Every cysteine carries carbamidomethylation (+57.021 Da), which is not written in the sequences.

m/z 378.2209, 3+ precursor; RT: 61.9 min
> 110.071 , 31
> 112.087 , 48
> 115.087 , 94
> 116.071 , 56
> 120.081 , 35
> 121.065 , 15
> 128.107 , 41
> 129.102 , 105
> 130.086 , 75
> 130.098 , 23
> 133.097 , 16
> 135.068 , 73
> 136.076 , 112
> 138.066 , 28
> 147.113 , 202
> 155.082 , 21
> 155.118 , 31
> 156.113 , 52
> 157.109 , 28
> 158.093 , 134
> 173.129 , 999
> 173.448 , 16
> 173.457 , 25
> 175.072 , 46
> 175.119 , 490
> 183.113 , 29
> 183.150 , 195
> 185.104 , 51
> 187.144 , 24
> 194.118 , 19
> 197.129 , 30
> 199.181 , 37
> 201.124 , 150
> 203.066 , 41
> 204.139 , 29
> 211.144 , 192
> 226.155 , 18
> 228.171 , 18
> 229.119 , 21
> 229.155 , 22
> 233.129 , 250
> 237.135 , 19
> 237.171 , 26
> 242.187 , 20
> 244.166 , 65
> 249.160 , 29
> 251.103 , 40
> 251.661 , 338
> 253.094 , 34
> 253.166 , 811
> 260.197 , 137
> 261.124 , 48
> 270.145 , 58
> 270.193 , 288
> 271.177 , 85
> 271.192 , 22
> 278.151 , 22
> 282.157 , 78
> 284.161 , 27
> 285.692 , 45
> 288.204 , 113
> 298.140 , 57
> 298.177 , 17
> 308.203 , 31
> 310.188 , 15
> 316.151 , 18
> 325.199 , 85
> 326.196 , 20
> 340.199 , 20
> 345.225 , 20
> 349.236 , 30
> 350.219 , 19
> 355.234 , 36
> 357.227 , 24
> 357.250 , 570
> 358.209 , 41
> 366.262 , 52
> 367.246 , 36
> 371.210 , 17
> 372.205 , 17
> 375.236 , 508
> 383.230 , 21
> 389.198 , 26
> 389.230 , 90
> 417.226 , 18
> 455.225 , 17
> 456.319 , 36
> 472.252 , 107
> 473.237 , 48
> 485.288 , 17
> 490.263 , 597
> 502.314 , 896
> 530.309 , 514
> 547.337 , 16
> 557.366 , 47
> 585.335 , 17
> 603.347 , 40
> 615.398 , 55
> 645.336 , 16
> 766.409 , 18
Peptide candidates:
1. LRPYIDSIR [99%]
PTMs: none | Elemental formula: C51H85N15O14 | Calculated monoisotopic mass: 1131.6400 Da | Backbone bonds with an ion: 7 of 8 | Residues the ladder does not order: L1-R2
Annotated peaks: 112.09 = imm. R-17; 136.08 = imm. Y; 157.11 = y1-18; 158.09 = y1-17; 175.12 = y1; 253.17 = b2-17; 270.19 = b2; 271.18 = y2-17; 288.20 = y2; 298.14 = internal IDS-18; 316.15 = internal IDS; 349.24 = b3-18; 350.22 = b3-17; 357.23 = y3-18; 358.21 = y3-17; 367.25 = b3; 375.24 = y3; 417.23 = internal RPY; 472.25 = y4-18; 473.24 = y4-17; 490.26 = y4; 502.31 = a4; 530.31 = b4; 585.34 = y5-18; 603.35 = y5; 766.41 = y6

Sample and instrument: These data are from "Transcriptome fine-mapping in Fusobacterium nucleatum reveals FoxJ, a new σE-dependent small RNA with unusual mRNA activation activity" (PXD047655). Organism of origin: Fusobacterium nucleatum subsp. nucleatum ATCC 23726. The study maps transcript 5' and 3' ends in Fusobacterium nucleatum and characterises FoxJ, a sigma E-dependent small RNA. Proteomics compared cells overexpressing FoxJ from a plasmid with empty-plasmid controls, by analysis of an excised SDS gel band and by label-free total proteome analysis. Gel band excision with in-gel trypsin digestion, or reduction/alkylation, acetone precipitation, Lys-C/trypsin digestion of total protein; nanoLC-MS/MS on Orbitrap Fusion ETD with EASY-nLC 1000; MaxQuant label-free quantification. Conditions of this sample: strain: ATCC 23726; material: cells; genome: NZ_CP028109.1. The enzyme used for digestion was trypsin. Which instrument and fragmentation? Orbitrap Fusion and HCD.